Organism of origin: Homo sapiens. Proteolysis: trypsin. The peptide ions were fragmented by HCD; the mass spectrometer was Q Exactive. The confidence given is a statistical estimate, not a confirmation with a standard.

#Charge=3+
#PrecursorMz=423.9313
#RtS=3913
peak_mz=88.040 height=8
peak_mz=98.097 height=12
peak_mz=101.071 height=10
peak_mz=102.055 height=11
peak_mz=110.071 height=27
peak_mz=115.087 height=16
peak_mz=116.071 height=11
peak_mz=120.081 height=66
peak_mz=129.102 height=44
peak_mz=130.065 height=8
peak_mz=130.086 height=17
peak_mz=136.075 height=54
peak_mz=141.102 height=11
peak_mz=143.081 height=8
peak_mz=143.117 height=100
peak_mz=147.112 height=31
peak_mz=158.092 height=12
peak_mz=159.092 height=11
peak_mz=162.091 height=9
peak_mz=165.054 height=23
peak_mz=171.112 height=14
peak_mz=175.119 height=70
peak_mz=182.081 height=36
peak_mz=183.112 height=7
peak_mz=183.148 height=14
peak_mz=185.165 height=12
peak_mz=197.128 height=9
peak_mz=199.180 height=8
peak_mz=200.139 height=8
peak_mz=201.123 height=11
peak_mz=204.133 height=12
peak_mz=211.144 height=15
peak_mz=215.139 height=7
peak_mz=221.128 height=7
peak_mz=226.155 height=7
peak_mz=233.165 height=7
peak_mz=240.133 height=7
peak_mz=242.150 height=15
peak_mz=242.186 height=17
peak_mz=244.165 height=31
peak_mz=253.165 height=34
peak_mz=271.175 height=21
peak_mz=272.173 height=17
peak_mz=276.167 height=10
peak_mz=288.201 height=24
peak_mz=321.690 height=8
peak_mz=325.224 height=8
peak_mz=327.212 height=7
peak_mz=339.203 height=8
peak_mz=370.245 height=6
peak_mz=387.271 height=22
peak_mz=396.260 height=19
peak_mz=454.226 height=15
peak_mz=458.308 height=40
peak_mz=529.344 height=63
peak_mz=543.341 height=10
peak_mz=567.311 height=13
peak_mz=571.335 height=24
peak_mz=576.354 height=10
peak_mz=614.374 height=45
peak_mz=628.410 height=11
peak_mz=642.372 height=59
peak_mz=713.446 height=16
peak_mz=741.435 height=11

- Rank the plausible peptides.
  ALLC(+57.02)LAVAALVR (probable, 90%)

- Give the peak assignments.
  158.092 y1-NH3
175.119 y1
242.150 internal AVA
370.245 y3-NH3
387.271 y3
458.308 y4
529.344 y5
571.335 b5
628.410 y6
642.372 b6
741.435 b7

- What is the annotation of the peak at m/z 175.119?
  For m/z 175.119, the assignment is y1: the last residue (R), charge 1+.

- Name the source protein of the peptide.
  Protein disulfide-isomerase (P4HB, P07237), residues 5 to 16.